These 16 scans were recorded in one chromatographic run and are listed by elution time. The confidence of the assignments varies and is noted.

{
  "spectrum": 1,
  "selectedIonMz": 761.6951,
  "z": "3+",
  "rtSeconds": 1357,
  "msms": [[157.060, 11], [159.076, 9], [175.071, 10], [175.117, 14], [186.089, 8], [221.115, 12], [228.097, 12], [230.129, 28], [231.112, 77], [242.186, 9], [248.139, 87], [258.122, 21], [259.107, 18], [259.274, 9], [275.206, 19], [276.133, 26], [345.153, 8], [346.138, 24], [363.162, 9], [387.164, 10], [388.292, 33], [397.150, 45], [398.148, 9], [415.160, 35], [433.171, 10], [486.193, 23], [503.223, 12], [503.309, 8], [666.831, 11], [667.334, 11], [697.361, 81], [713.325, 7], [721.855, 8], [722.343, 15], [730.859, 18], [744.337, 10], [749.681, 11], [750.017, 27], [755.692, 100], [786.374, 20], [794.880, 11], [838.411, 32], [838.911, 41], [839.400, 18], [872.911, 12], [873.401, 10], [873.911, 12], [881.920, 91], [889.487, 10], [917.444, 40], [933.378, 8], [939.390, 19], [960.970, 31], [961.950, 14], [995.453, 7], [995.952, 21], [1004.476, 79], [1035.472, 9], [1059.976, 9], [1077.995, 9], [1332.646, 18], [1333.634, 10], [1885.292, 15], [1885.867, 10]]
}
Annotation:
- internal-SS-H2O, 157.060
- internal-SA, 159.076
- internal-SS, 175.071
- internal-LK, 242.186
- a2, 248.139
- b2-H2O, 258.122
- b2-NH3, 259.107
- y2, 275.206
- b2, 276.133
- b3-H2O, 345.153
- b3-NH3, 346.138
- b3, 363.162
- y3, 388.292
- b4-NH3, 433.171
- b5-H2O, 503.223
- y4, 503.309
- y11(2+), 666.831
- y11(2+) isotope, 667.334
- y12-H2O(2+), 721.855
- y12-NH3(2+), 722.343
- y12(2+), 730.859
- parent-H2O(3+), 755.692
- y13-NH3(2+), 786.374
- y13(2+), 794.880
- y14(2+), 838.411
- y14(2+) isotope, 838.911
- y15-H2O(2+), 872.911
- y15-NH3(2+), 873.401
- y15(2+), 881.920
- y7, 889.487
- y16(2+), 917.444
- b17-H2O(2+), 939.390
- y17(2+), 960.970
- y18-H2O(2+), 995.453
- b18-H2O(2+), 995.952
- y18(2+), 1004.476
- b19-H2O(2+), 1059.976
- y19(2+), 1077.995
- y11, 1332.646
Proposed sequence: QFSSASSQQGQEEKEEDLKK
Estimated confidence: very high

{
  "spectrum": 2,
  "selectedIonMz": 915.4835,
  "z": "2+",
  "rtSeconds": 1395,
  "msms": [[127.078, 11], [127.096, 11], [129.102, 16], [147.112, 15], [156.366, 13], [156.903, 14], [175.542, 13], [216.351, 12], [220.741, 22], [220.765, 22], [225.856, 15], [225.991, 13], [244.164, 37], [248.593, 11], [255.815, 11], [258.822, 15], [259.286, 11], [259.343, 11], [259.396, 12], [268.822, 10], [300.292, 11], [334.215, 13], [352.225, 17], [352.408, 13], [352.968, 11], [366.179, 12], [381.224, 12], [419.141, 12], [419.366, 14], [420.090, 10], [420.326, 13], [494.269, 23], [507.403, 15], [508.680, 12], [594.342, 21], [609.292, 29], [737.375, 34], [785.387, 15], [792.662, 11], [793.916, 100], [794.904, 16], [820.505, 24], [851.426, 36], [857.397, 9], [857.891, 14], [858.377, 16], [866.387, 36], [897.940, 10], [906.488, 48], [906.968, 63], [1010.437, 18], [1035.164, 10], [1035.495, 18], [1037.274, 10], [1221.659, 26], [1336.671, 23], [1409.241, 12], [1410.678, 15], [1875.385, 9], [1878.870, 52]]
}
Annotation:
- y1-H2O, 129.102
- y1, 147.112
- y2, 244.164
- y3, 381.224
- b4, 494.269
- y5, 594.342
- b5, 609.292
- y13(2+), 737.375
- b14-NH3(2+), 785.387
- y14(2+), 793.916
- y7, 820.505
- y15(2+), 851.426
- parent-NH3(2+), 906.968
- b9, 1010.437
- y11, 1221.659
- y12, 1336.671
Proposed sequence: KDLHDANTDLIGRHPK
Estimated confidence: very high

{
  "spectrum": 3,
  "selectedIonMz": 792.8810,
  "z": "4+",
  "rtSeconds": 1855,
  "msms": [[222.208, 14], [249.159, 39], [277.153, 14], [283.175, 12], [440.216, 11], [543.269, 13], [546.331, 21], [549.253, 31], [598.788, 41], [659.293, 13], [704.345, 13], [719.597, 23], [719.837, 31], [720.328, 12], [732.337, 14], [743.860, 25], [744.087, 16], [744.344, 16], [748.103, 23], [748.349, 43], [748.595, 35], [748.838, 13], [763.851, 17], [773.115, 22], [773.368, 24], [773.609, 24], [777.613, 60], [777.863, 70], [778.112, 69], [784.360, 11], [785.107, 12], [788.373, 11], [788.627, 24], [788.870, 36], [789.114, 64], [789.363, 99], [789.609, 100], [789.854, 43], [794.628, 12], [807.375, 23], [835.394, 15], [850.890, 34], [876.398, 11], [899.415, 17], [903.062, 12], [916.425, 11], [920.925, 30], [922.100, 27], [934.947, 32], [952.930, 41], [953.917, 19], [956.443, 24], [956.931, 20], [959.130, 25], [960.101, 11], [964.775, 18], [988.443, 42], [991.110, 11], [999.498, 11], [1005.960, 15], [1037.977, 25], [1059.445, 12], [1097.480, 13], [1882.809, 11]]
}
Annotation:
- a2, 249.159
- b2, 277.153
- parent-H2O(4+), 788.373
- parent-NH3(4+), 788.627
- y14(2+), 835.394
- y22(3+), 876.398
- y15(2+), 899.415
- y23(3+), 922.100
- y16(2+), 934.947
- y24(3+), 964.775
- b8, 1059.445
Proposed sequence: YIQHMEQELKAQGQEQEQERQHATTK
Estimated confidence: low

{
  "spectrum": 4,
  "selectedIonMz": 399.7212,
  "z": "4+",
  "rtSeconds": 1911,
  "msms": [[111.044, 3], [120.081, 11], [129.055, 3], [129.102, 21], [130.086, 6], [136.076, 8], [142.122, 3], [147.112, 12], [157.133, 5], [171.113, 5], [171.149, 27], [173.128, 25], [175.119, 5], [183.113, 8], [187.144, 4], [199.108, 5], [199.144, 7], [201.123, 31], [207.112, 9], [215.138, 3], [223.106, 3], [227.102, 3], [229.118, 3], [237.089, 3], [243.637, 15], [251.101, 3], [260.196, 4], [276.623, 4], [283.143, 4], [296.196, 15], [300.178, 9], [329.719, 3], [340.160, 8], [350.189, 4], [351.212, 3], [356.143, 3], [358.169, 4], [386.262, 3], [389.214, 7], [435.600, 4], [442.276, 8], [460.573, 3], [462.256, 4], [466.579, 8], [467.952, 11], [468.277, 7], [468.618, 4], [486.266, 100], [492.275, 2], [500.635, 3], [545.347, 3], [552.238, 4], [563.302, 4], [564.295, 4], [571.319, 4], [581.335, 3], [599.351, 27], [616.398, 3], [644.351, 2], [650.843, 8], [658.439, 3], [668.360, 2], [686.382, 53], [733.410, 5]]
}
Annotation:
- y1-H2O, 129.102
- y1-NH3, 130.086
- y1, 147.112
- a2, 171.149
- b2, 199.144
- y2, 260.196
- b3, 296.196
- y12(4+), 350.189
- y12(3+), 466.579
- y8(2+), 492.275
- y11(2+), 650.843
- y6, 733.410
Proposed sequence: VVPTTDHIDTEKLK
Estimated confidence: high

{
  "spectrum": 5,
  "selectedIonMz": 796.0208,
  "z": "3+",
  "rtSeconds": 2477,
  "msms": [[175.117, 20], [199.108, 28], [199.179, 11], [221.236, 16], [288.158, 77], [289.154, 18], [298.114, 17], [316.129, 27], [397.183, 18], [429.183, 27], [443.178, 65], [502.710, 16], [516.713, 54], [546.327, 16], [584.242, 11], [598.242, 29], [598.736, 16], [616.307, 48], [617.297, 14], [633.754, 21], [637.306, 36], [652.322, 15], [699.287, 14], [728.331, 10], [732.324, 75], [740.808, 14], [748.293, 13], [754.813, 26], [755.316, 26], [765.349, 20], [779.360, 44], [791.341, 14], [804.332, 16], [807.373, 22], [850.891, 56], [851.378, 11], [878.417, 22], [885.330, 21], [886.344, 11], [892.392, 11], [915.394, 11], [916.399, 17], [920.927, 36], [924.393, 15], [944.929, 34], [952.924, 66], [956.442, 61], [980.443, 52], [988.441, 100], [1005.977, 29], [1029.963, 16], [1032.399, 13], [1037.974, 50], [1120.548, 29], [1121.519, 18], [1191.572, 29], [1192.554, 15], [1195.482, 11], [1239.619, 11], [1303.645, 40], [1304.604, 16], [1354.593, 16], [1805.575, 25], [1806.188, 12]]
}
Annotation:
- y1, 175.117
- b7(2+), 443.178
- b8(2+), 516.713
- b9(2+), 598.242
- y6, 616.307
- b10(2+), 633.754
- b6, 748.293
- b13(2+), 754.813
- b13(2+) isotope, 755.316
- y7, 779.360
- y11, 1120.548
- y12, 1191.572
- b9, 1195.482
Proposed sequence: TREEECHFYAGGQVYPGEASR
Estimated confidence: high

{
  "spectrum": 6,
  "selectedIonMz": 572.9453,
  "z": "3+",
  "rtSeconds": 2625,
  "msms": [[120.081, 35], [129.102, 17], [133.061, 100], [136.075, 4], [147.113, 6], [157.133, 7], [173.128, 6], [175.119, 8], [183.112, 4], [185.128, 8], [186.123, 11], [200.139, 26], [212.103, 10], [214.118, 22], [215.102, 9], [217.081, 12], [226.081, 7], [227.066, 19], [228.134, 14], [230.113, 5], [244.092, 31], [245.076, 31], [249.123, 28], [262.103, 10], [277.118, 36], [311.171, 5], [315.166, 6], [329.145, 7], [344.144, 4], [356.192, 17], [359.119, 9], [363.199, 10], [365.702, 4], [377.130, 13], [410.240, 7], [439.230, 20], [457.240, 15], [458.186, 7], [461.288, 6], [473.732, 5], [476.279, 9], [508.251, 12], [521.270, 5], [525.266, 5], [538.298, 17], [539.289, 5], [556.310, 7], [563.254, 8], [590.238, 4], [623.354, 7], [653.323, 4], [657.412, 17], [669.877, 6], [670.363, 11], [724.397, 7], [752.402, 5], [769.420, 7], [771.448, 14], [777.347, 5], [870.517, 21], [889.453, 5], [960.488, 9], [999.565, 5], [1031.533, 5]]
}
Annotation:
- imm. F, 120.081
- imm. Y, 136.075
- y1, 175.119
- y3, 363.199
- y4, 476.279
- b4, 563.254
- y5, 623.354
- y6, 724.397
- b6, 777.347
Proposed sequence: RYQDVDSETFISTR
Estimated confidence: high

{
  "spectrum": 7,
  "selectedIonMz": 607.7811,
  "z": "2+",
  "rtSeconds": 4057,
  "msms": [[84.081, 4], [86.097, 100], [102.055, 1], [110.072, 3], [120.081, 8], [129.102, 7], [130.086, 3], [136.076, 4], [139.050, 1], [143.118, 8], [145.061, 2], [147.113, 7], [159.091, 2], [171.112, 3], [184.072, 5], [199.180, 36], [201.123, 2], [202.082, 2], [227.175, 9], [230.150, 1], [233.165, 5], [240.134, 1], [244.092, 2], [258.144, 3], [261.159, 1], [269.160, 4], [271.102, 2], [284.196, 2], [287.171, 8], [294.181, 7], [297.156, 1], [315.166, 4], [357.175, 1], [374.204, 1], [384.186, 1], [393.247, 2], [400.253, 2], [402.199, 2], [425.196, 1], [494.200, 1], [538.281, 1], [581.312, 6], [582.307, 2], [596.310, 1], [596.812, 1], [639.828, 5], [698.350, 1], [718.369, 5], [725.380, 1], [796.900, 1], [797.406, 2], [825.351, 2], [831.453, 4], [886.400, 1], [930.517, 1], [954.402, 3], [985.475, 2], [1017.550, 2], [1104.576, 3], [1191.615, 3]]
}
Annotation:
- imm. L/I, 86.097
- imm. E, 102.055
- imm. F, 120.081
- a2, 233.165
- b2, 261.159
- y4, 494.200
- y7, 825.351
- y8, 954.402
Proposed sequence: LFESMLSECR
Estimated confidence: high
Looks chimeric with: ILGSGISSSSVLHGMVFK (3+), giving y1 147.113, b2 227.175, b3 284.196, y2 294.181, y3 393.247, y5 581.312, y6 718.369, y7 831.453, y8 930.517, y9 1017.550, y11 1191.615

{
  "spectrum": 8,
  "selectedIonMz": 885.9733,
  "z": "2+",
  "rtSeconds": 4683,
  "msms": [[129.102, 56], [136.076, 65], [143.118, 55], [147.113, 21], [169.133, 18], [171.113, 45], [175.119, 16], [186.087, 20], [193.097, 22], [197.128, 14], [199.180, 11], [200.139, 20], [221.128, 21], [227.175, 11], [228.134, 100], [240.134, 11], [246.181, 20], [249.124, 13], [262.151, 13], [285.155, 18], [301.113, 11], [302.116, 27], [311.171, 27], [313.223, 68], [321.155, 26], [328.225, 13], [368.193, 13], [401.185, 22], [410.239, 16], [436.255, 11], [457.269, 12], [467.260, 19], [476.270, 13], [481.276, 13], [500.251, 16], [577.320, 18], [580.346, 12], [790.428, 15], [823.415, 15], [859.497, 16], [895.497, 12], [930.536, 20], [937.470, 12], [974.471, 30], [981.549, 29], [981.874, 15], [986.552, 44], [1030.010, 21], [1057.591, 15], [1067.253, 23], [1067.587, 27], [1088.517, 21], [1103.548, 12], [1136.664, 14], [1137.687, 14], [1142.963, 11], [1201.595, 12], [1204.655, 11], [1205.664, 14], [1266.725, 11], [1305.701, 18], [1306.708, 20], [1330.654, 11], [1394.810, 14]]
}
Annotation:
- y1, 175.119
- a2, 199.180
- b2, 227.175
- b3, 328.225
- y9, 974.471
- y10, 1088.517
- y11, 1201.595
- y12, 1330.654
Proposed sequence: LITIEINPDCAAITQR
Estimated confidence: high
Looks chimeric with: IGGIGTVPVGRVETGVLKPGM(ox)VVTFAPVNVTTEVK (4+), giving y1 147.113, b2 171.113, b3 228.134, y2 246.181, y4 476.270, y5 577.320, y7 790.428, y9 986.552, y10 1057.591, y11 1204.655, y12 1305.701

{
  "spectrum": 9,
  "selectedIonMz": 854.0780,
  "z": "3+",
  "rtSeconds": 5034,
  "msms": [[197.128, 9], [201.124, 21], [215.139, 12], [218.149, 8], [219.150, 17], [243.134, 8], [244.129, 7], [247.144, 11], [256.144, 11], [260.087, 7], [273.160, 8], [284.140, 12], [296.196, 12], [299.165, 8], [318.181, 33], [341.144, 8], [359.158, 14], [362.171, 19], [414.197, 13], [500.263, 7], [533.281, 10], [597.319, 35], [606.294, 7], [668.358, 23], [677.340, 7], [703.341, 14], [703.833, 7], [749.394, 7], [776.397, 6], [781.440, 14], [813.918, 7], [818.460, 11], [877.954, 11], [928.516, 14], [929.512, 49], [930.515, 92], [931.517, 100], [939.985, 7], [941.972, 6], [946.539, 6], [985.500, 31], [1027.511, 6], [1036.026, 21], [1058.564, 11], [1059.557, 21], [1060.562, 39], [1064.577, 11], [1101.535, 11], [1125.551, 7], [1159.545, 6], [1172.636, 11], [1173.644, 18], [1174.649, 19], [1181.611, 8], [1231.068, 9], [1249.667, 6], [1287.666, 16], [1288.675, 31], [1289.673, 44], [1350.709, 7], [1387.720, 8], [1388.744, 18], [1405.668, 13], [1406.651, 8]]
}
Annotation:
- y2-NH3, 201.124
- y2, 218.149
- b3, 244.129
- b4-H2O, 341.144
- b4, 359.158
- y14(2+), 749.394
- y15(2+), 813.918
- y8, 818.460
- y16(2+), 877.954
- y9-NH3, 929.512
- y17(2+), 941.972
- y9, 946.539
- y18(2+), 985.500
- y19-NH3(2+), 1027.511
- y19(2+), 1036.026
- y20(2+), 1101.535
- y23(2+), 1231.068
- y12, 1249.667
- y13, 1350.709
Proposed sequence: VGSDMTSQQEFTSCLKETLSGLAK
Estimated confidence: very high

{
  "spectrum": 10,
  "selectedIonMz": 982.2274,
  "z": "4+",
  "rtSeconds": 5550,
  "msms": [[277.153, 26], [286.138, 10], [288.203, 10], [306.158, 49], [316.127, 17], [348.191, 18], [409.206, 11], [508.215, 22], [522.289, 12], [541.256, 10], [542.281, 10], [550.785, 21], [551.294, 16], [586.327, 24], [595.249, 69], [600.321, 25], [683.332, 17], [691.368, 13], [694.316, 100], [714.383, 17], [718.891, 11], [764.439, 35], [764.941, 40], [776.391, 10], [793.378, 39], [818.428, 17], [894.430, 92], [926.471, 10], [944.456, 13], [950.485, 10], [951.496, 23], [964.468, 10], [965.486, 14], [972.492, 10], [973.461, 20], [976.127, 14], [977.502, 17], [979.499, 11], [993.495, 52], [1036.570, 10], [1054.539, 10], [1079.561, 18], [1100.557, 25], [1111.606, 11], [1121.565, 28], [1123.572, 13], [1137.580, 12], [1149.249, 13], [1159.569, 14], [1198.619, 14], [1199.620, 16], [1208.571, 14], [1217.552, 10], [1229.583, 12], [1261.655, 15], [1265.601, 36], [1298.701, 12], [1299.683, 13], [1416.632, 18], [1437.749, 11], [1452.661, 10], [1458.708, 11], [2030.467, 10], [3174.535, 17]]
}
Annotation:
- b2, 277.153
- y2, 306.158
- internal-EW, 316.127
- b3, 348.191
- y4, 508.215
- b10-NH3(2+), 542.281
- b10(2+), 550.785
- y5, 595.249
- b11(2+), 600.321
- b13-H2O(2+), 691.368
- y6, 694.316
- y7, 793.378
- b7, 818.428
- y8, 894.430
- y9, 993.495
- b10, 1100.557
- y10, 1121.565
- b11, 1199.620
- y11, 1208.571
- b21-NH3(2+), 1229.583
- y12, 1265.601
- b12, 1298.701
- b25-NH3(2+), 1458.708
Proposed sequence: LYAVEKNPNAVVTLENWQFEEWGSQVTVVSSDMR
Estimated confidence: high

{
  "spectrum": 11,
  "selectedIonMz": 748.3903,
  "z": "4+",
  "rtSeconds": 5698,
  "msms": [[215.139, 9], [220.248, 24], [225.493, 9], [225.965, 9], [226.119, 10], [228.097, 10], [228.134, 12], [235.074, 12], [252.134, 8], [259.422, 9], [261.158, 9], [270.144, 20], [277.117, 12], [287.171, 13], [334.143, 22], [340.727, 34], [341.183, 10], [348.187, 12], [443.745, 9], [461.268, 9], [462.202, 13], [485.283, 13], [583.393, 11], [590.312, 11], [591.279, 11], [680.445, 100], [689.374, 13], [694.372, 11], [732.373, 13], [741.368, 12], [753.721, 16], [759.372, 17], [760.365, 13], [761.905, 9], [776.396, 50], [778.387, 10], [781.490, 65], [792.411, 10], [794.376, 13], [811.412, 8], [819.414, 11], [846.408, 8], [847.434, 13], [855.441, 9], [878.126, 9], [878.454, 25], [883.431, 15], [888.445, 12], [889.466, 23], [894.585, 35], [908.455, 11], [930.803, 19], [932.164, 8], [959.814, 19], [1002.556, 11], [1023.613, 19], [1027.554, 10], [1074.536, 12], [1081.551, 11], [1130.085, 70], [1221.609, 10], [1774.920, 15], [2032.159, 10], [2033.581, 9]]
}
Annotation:
- y3, 261.158
- b3-H2O, 270.144
- internal-TGK, 287.171
- b4-H2O, 341.183
- y4, 348.187
- y5, 461.268
- y6, 590.312
- y20(3+), 753.721
- y7-NH3, 759.372
- y7, 776.396
- y24(3+), 878.126
- y24(3+) isotope, 878.454
- y15(2+), 883.431
- y8, 889.466
- y26(3+), 930.803
- y27(3+), 959.814
- y9, 1002.556
- y19(2+), 1081.551
- y20(2+), 1130.085
Proposed sequence: LSSASTGKPPLSVEDDFEKLIWEISGGK
Estimated confidence: high

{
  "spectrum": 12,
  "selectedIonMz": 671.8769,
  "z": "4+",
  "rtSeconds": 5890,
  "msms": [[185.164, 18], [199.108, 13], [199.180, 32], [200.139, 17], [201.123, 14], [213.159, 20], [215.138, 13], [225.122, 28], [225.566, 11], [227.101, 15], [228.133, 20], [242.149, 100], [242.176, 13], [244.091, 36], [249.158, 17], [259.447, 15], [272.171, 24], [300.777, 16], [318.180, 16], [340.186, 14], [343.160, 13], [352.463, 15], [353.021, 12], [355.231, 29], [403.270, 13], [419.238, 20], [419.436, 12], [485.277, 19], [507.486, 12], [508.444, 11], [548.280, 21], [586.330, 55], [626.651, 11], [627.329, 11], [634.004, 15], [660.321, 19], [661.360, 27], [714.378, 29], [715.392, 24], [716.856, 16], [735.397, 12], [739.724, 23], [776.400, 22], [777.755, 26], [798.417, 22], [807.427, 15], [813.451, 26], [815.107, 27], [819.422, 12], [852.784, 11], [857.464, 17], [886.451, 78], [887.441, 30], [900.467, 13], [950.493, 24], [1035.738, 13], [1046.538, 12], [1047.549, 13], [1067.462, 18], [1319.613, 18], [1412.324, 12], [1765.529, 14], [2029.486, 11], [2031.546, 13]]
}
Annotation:
- b2-NH3, 225.122
- b2, 242.149
- y2, 272.171
- internal-LGF, 318.180
- internal-PEL, 340.186
- b3, 355.231
- y3, 419.238
- y4, 548.280
- y16(3+), 634.004
- y11(2+), 660.321
- y5, 661.360
- y12(2+), 716.856
- y19(3+), 739.724
- y6, 798.417
- y21(3+), 815.107
- y15(2+), 886.451
- y16(2+), 950.493
- y8, 1046.538
- y8 isotope, 1047.549
- y11, 1319.613
Proposed sequence: LQLLGFLKPELLGSEFTHLEFPR
Estimated confidence: very high

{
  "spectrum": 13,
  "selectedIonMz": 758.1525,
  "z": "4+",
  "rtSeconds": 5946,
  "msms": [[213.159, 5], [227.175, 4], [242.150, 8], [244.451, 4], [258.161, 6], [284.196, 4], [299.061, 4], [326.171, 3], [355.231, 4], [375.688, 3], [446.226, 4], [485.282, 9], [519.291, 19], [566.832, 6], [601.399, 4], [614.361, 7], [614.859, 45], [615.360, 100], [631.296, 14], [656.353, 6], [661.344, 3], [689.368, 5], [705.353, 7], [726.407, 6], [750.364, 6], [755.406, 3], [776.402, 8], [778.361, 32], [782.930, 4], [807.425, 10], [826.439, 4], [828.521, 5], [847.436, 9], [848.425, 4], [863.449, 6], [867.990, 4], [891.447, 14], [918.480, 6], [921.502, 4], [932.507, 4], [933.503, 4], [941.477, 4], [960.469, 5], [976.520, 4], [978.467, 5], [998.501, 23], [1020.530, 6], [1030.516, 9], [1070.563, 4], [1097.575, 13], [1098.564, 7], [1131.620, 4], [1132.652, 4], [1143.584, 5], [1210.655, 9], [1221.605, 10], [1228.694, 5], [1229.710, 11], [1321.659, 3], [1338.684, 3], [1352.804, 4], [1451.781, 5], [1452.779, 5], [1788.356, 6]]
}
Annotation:
- internal-GLI, 284.196
- internal-ILQ, 355.231
- b8(2+), 446.226
- y4, 519.291
- b6, 631.296
- y5, 656.353
- y12-NH3(2+), 661.344
- y13(2+), 726.407
- a7, 750.364
- y6, 755.406
- b7, 778.361
- y14(2+), 782.930
- y7, 826.439
- a8, 863.449
- y16(2+), 867.990
- b8, 891.447
- y17(2+), 932.507
- y8, 941.477
- b9-H2O, 960.469
- b9, 978.467
- y9, 998.501
- y10, 1097.575
- y11, 1210.655
- y12-NH3, 1321.659
- y12, 1338.684
- y13, 1451.781
- y13 isotope, 1452.779
Proposed sequence: MRQSGAFLSTSEGLILQLVGDAVHPQFK
Estimated confidence: very high

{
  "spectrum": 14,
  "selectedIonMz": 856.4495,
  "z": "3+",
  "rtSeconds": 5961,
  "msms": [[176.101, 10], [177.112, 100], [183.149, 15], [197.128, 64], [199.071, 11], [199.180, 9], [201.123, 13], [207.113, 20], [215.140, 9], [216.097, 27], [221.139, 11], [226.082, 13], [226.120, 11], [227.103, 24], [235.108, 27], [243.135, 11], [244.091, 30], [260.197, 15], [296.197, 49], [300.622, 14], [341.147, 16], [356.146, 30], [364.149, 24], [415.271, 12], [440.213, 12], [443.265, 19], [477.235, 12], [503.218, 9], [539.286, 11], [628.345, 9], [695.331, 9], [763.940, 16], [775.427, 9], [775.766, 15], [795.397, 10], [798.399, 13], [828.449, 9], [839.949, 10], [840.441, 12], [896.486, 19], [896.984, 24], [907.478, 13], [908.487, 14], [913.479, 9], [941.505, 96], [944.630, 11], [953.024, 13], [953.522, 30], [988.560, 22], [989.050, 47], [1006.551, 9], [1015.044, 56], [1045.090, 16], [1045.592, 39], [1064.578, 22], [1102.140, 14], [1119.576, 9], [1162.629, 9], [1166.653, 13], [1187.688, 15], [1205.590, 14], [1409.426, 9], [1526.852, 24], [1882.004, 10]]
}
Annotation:
- a2, 216.097
- b2-H2O, 226.082
- b2, 244.091
- y2, 260.197
- internal-PVV, 296.197
- b3, 341.147
- internal-PEE, 356.146
- b4, 440.213
- internal-PVVF, 443.265
- b5, 539.286
- y13(2+), 763.940
- y20(3+), 775.427
- y20(3+) isotope, 775.766
- y14(2+), 828.449
- y16(2+), 941.505
- y17(2+), 1015.044
- y18(2+), 1064.578
- y20(2+), 1162.629
- y10, 1187.688
- y13, 1526.852
- y16, 1882.004
Proposed sequence: NEPVVFPEEPEISEELKDLILK
Estimated confidence: high

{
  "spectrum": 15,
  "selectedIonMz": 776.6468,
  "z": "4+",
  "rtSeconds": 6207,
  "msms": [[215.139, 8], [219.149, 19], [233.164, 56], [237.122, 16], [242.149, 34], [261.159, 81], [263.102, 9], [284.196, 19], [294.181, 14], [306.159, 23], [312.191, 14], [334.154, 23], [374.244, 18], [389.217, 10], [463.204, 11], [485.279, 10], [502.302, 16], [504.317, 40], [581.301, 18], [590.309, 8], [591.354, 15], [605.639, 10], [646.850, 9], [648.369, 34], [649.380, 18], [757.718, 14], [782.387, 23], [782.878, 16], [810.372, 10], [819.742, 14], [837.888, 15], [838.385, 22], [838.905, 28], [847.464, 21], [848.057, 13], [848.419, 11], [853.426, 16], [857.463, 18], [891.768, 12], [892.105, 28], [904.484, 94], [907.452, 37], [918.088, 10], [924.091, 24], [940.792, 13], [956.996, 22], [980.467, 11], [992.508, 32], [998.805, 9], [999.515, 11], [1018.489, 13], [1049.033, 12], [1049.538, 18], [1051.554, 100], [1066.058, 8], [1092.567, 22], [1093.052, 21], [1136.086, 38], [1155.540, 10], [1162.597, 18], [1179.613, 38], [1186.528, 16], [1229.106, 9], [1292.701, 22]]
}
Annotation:
- b3, 284.196
- y20(3+), 757.718
- y13(2+), 782.387
- y21(3+), 819.742
- y22(3+), 853.426
- y23(3+), 891.768
- y23(3+) isotope, 892.105
- y15(2+), 907.452
- y24(3+), 940.792
- y16(2+), 956.996
- y17(2+), 992.508
- y18(2+), 1049.033
- y18(2+) isotope, 1049.538
- y19(2+), 1092.567
- b21(2+), 1136.086
- y21(2+), 1229.106
Proposed sequence: LAVFDTWSSLAVHIAMDNTVVMEEIRR
Estimated confidence: high

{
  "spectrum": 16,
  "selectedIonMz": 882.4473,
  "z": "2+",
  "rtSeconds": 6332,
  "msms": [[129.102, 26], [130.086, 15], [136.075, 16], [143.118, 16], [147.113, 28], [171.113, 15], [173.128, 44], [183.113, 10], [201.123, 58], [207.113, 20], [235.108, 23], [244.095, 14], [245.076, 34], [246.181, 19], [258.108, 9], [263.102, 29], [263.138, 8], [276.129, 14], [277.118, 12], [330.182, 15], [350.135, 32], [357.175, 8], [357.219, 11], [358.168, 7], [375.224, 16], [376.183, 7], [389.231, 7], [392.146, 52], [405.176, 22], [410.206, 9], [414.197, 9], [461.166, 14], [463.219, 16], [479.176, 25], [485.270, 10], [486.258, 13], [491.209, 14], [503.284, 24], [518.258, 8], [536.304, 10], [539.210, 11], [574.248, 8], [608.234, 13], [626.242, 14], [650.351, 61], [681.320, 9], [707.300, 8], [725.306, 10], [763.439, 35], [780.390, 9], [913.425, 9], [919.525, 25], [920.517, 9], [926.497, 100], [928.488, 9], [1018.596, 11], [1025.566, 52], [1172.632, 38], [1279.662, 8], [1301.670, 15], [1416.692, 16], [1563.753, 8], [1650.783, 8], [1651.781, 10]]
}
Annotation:
- y1-H2O, 129.102
- y1-NH3, 130.086
- imm. Y, 136.075
- y1, 147.113
- a2, 173.128
- b2-H2O, 183.113
- b2, 201.123
- internal-SF-CO, 207.113
- internal-SF, 235.108
- internal-DE, 245.076
- y2, 246.181
- internal-QE, 258.108
- internal-FD, 263.102
- internal-VY, 263.138
- internal-EF, 277.118
- b3-H2O, 330.182
- internal-SFD, 350.135
- internal-QEV, 357.175
- y3-H2O, 357.219
- y3, 375.224
- internal-FDE, 392.146
- internal-FQE, 405.176
- internal-FVY, 410.206
- b4, 463.219
- internal-SFDE, 479.176
- y4-H2O, 485.270
- y4-NH3, 486.258
- y4, 503.284
- internal-IFQE, 518.258
- internal-FDEF, 539.210
- b5-H2O, 574.248
- y5, 650.351
- y6, 763.439
- y7, 926.497
- y8, 1025.566
- y9, 1172.632
- y10, 1301.670
- y11, 1416.692
- y12, 1563.753
- y13, 1650.783
- y13 isotope, 1651.781
Proposed sequence: ISFDEFVYIFQEVK
Estimated confidence: very high
Looks chimeric with: AVENPTATEIQDVCSAVGLNVFLEK (3+), giving b2 171.113, b4 414.197, y4 536.304, b9 913.425, y8 919.525, y9 1018.596

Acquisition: organism=Homo sapiens. GFP-Trap pull-down from transfected HEK293 lysates, on-bead trypsin/LysC digestion, C18 StageTip desalting; nanoLC (50 cm C18, 91 min gradient) on Q Exactive HF-X, data-dependent top-20 HCD, label-free quantification. The sample: strain: HEK293; material: cell lysate; extract: GFP-Trap affinity pull-down. Proteolysis was carried out with trypsin. Mass spectrometer Q Exactive HF-X, fragmentation HCD.